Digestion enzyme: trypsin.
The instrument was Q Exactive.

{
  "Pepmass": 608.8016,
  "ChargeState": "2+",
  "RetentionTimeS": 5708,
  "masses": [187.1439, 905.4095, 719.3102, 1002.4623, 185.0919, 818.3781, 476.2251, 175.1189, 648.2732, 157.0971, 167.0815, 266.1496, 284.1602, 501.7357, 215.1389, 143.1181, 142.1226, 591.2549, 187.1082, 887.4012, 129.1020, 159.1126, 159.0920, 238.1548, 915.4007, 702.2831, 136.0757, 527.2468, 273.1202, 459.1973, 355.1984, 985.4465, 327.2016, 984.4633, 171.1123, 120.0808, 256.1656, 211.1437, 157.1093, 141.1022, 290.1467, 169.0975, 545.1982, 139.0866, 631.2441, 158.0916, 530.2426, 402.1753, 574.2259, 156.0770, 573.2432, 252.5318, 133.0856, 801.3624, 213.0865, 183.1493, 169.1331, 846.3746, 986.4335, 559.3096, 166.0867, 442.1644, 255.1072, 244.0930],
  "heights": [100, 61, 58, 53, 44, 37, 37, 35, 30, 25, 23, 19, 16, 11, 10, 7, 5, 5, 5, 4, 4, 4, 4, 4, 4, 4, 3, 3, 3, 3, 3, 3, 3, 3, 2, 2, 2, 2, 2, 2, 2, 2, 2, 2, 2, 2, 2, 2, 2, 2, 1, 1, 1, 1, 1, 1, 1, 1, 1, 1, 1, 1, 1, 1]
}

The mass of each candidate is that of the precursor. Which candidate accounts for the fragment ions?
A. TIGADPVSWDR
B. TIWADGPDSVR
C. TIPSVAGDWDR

Option C. b and y ions matched: 6 for A, 4 for B and 11 for C.

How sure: 99%
Fragment ions: a2 at 187.1439 | y8 at 905.4095 | y6 at 719.3102 | y9 at 1002.4623 | internal-PS at 185.0919 | y7 at 818.3781 | y3 at 476.2251 | y1 at 175.1189 | y5 at 648.2732 | internal-PS-CO at 157.0971 | internal-PS-H2O at 167.0815 | internal-PSV-H2O at 266.1496 | internal-PSV at 284.1602 | y9^2+ at 501.7357 | b2 at 215.1389 | internal-VA-CO at 143.1181 | y4 at 591.2549 | internal-SV at 187.1082 | y8-H2O at 887.4012 | internal-SV-CO at 159.1126 | W immonium at 159.0920 | y6-NH3 at 702.2831 | internal-PSVAGD at 527.2468 | y2-NH3 at 273.1202 | y3-NH3 at 459.1973 | internal-PSVA at 355.1984 | internal-VA at 171.1123 | internal-IP at 211.1437 | y1-H2O at 157.1093 | y2 at 290.1467 | internal-SV-H2O at 169.0975 | y5-NH3 at 631.2441 | y1-NH3 at 158.0916 | y4-NH3 at 574.2259 | y4-H2O at 573.2432 | internal-IP-CO at 183.1493 | internal-AGD at 244.0930